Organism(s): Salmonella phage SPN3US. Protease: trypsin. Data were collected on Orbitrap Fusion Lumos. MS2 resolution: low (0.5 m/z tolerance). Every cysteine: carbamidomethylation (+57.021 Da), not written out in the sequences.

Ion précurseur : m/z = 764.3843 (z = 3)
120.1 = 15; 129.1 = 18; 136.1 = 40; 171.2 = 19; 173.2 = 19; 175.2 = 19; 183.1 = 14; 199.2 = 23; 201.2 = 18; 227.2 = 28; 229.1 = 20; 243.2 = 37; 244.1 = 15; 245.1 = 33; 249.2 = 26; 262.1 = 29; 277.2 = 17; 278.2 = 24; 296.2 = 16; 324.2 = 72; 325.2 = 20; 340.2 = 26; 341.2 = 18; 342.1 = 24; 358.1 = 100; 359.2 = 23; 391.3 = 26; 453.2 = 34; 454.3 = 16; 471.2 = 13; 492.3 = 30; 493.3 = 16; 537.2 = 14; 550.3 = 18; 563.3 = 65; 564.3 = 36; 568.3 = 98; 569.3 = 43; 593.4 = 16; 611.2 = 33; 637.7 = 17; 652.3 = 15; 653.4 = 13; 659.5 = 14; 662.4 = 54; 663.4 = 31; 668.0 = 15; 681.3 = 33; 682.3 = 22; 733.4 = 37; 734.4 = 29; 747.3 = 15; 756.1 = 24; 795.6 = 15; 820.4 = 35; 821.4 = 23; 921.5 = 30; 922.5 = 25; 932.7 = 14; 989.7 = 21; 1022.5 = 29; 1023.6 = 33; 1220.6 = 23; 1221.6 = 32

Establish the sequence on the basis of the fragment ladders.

Precursor at m/z 764.3843 and 3+, hence neutral mass 2290.131 Da.

Beginning at water plus a proton (19.018), read the y ions from the C-terminus:
y1 175.2: +156.2 = R
y2 262.1: +86.9 = S
y3 391.3: +129.2 = E
y4 492.3: +101.0 = T
y5 563.3: +71.0 = A
y6 662.4: +99.1 = V
y7 733.4: +71.0 = A
y8 820.4: +87.0 = S
y9 921.5: +101.1 = T
y10 1022.5: +101.0 = T
y12 1220.6: +198.1 = a gap (could be P + T, or V + V, in either order)
MH+ exceeds the last y ion by 1070.5, corresponding to a gap, not read here

b series (read from the N-terminus; start 1.007, a proton):
b(n) 324.2: +323.2 = a gap (could be C(+57.02) + Y, or H + W, in either order)
b(n) 453.2: +129.0 = E
b(n) 568.3: +115.1 = D
b(n) 681.3: +113.0 = L/I

b 681.3 plus y 1220.6 differs from the neutral mass plus two protons by 390.2 = a gap, not read here

These singly charged ions give only part of the sequence: [323.2 Da]EDL[390.2 Da][198.1 Da]TTSAVATESR. I and L are not distinguished.

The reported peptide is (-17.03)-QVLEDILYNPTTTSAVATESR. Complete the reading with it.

Gap 323.2 -> (-17.03)-QVL (323.185)
Gap 390.2 -> LYN (390.190)
Gap 198.1 -> PT (198.100)
Peptide mass: 2290.133 Da (calculated).

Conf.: almost certain, 99%
Fragment ions: 136.1 = Imm-Y, 175.2 = y1, 183.1 = a2, 262.1 = y2, 296.2 = a3, 324.2 = b3, 391.3 = y3, 453.2 = b4, 492.3 = y4, 550.3 = b5-H2O, 563.3 = y5, 568.3 = b5, 569.3 = b5 isotope, 611.2 = y12++, 662.4 = y6, 663.4 = y6 isotope, 668.0 = y13++, 681.3 = b6, 733.4 = y7, 820.4 = y8, 821.4 = y8 isotope, 921.5 = y9, 1022.5 = y10, 1220.6 = y12